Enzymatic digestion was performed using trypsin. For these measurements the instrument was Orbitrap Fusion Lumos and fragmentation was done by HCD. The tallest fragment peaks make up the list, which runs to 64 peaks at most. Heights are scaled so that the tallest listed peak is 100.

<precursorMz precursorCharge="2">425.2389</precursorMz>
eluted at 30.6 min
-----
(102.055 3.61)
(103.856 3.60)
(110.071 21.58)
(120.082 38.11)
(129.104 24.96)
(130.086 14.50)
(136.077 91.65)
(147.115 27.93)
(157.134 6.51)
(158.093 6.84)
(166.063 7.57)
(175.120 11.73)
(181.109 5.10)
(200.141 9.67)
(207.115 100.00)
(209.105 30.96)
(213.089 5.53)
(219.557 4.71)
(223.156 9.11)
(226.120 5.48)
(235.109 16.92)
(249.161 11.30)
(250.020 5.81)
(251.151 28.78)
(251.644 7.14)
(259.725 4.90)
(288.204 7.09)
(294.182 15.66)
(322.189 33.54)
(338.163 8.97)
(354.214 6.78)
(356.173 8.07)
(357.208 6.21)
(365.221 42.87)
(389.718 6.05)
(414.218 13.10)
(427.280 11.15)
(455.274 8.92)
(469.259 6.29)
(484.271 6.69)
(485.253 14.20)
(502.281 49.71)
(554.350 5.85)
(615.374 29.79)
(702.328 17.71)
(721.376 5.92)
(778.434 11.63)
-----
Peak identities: y1 +K = 147.115, y2 +F = 294.182, y3 +A = 365.221, y4 +H = 502.281, y4^2 = 251.644, y6 +YI = 778.434, y6^2 = 389.718, b2 +AY = 235.109, b4 +IH = 485.253, y1-18 = 129.104, y1-17 = 130.086, y4-18 = 484.271, a2 = 207.115, int HA-28 = 181.109, int HA = 209.105, int IH-28 = 223.156, int IH = 251.151, int IHA = 322.189, int HAF = 356.173, int YIH = 414.218, int IHAF = 469.259, imm. H = 110.071, imm. F = 120.082, imm. Y = 136.077
Ranked matches:
* AYIHAFK, 99%
Chemical formula: C42H60N10O9 | Monoisotopic mass: 848.4545 Da | Mass error: +10.3 ppm | Bond coverage: 6 of 6 | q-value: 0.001 | Neutral mass: 848.463 Da